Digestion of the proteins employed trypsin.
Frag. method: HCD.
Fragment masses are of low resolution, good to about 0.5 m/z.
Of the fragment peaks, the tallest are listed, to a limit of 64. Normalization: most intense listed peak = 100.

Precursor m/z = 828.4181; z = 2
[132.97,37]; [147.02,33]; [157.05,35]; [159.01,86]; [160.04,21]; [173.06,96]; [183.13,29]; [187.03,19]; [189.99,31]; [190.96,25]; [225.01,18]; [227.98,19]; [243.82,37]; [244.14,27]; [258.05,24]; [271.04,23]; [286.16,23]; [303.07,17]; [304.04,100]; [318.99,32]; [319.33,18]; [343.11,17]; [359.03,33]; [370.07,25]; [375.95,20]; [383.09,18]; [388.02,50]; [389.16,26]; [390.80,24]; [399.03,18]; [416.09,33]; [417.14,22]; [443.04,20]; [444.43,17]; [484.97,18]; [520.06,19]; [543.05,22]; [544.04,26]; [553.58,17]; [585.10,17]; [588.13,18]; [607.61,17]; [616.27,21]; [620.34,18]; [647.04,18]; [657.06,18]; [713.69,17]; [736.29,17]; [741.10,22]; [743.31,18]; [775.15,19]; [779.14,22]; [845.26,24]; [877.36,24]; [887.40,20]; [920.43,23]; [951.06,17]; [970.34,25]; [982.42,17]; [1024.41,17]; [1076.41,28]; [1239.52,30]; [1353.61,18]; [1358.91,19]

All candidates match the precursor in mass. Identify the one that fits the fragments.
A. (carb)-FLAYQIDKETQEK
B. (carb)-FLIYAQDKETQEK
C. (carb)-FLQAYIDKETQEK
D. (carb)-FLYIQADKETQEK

Answer: B, (carb)-FLIYAQDKETQEK. Number of matched b and y ions: 5 for A, 9 for B, 5 for C and 6 for D.

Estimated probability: 85%
Explained peaks: y_1 at 147.02 | b_1 at 190.96 | y_2-18 at 258.05 | b_2-18 at 286.16 | b_2 at 304.04 | b_3 at 417.14 | y_5-18 at 616.27 | y_10^2 at 620.34 | y_7 at 877.36 | y_9 at 1076.41 | y_10 at 1239.52